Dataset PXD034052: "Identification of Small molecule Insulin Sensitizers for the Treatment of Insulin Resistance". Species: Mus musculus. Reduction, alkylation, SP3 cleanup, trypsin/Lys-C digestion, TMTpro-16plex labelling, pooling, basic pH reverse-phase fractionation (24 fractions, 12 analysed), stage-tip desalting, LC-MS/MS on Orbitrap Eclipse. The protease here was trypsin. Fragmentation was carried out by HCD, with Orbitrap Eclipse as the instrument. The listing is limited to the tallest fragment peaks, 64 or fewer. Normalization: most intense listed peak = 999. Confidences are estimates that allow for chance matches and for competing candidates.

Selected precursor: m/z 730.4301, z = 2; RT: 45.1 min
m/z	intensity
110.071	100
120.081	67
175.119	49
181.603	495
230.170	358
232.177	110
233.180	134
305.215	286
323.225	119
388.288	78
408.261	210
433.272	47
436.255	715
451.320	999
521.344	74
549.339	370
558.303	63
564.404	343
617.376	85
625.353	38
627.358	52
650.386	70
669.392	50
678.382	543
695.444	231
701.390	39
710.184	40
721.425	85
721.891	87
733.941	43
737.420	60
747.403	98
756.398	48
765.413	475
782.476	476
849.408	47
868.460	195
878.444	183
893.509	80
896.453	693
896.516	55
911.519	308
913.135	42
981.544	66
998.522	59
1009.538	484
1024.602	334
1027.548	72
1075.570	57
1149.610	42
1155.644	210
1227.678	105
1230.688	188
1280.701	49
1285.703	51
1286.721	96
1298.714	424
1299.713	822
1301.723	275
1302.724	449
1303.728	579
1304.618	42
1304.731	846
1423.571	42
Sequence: (tmtpro)-MLESMIK(tmtpro) (confidence 0.99)
Modified residues: a TMTpro tag on the N-terminus and a TMTpro tag on K7
Calculated mass: 1458.8435 Da
Bonds covered: 6 of 6
Source protein: Pyruvate kinase PKM (Pkm, P52480)
Residues: 330-336
Observed mass: 1458.846 Da
Cleavage: one end was not made by the enzyme
Order not fixed by the main ion series: none
Matched peaks: {"451.320": "y1", "564.404": "y2", "695.444": "y3", "782.476": "y4", "911.519": "y5", "1024.602": "y6", "436.255": "b1", "549.339": "b2", "678.382": "b3", "765.413": "b4", "896.453": "b5", "1009.538": "b6", "893.509": "y5-H2O", "747.403": "b4-H2O", "878.444": "b5-H2O", "408.261": "a1", "521.344": "a2", "650.386": "a3", "737.420": "a4", "868.460": "a5", "981.544": "a6", "721.425": "precursor-H2O++", "305.215": "whole tag"}